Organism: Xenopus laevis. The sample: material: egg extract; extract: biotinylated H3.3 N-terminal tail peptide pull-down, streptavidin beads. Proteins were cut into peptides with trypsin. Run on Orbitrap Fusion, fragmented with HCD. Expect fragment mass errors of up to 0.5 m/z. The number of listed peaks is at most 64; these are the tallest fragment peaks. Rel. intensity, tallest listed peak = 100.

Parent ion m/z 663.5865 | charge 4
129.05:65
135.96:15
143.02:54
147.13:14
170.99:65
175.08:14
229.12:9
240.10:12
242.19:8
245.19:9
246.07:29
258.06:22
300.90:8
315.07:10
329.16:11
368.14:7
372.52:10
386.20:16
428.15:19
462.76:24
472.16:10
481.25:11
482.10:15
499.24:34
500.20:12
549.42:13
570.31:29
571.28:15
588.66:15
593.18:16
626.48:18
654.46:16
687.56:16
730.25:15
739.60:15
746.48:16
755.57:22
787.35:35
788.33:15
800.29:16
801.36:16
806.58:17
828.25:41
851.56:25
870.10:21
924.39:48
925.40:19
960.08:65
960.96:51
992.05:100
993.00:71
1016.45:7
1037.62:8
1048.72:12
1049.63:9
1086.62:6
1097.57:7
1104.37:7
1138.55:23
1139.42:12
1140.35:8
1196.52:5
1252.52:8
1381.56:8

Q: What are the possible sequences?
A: VAAGEKIPM[Oxidation]TQEEITLHGHAFEAR [confident, 99%]

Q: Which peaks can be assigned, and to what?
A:
* 992.05 = y17++
* 170.99 = b2
* 143.02 = a2
* 924.39 = y8
* 787.35 = y7
* 246.07 = y2
* 851.56 = y23+++
* 462.76 = y8++
* 1138.55 = y10
* 755.57 = y13++
* 870.10 = y15++
* 428.15 = b5
* 925.40 = y8 iso1
* 626.48 = y11++
* 593.18 = y5
* 746.48 = y13-H2O++
* 788.33 = y7 iso1
* 730.25 = y6
* 175.08 = y1
* 1048.72 = y18++
* 1139.42 = y10 iso1
* 229.12 = y2-NH3
* 1037.62 = y9
* 242.19 = b3
* 1196.52 = y21-H2O++

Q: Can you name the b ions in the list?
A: b2, b3 and b5.

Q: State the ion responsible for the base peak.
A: Identity of m/z 992.05: y17++ - the last 17 residues (PMTQEEITLHGHAFEAR), charge 2+.

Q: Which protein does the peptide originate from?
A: Methylcrotonoyl-CoA carboxylase subunit alpha, mitochondrial (mccc1.S, Q6GMB7), residues 356 to 379 (not unique: other genes encoding it, 1).

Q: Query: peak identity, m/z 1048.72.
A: That's y18++ at m/z 1048.72, in other words the last 18 residues (IPMTQEEITLHGHAFEAR), charge 2+.